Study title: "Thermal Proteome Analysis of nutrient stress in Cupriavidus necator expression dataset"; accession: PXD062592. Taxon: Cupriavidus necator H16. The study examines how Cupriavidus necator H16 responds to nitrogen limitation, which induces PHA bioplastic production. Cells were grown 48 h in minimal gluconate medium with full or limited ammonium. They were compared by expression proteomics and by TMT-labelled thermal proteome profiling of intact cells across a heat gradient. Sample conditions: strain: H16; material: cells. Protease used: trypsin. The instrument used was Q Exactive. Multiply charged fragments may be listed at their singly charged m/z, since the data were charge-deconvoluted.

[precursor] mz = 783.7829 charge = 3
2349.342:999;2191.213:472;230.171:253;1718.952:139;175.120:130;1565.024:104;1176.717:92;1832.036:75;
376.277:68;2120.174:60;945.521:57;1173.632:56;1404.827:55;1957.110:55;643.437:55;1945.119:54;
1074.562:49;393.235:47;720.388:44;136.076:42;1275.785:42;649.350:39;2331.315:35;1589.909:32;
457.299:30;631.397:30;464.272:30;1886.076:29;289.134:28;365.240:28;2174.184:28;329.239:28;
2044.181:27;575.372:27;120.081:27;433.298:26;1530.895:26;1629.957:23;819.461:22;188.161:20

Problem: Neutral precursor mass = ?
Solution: Multiplying (m/z − 1.00728) by 3 gives a neutral mass of 2348.327 Da.

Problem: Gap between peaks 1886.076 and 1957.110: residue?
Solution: Here the gap is 71.034, a match for alanine (A) with its residue mass of 71.037.

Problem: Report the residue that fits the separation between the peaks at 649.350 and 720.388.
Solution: Gap: 71.038 | Match: alanine (A) | Residue mass: 71.037

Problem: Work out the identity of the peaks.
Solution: 136.076 [Y immonium], 175.120 [y1], 230.171 [whole tag], 289.134 [y2-NH3], 365.240 [a1], 393.235 [b1], 464.272 [b2], 631.397 [y5], 649.350 [b4], 720.388 [b5], 819.461 [b6], 945.521 [y8], 1074.562 [y9], 1173.632 [y10], 1176.717 [b7], 1275.785 [b8], 1404.827 [b9], 1530.895 [y11], 1589.909 [b11], 1629.957 [y12], 1718.952 [b12], 1832.036 [b13], 1886.076 [y15], 1945.119 [b14], 1957.110 [y16], 2044.181 [b15], 2349.342 [prec]

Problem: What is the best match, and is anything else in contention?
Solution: [TMT6plex]-YAGQAVK[TMT6plex]VEGQELLVMR
Assignment confidence: 0.99
Lower-ranked matches: -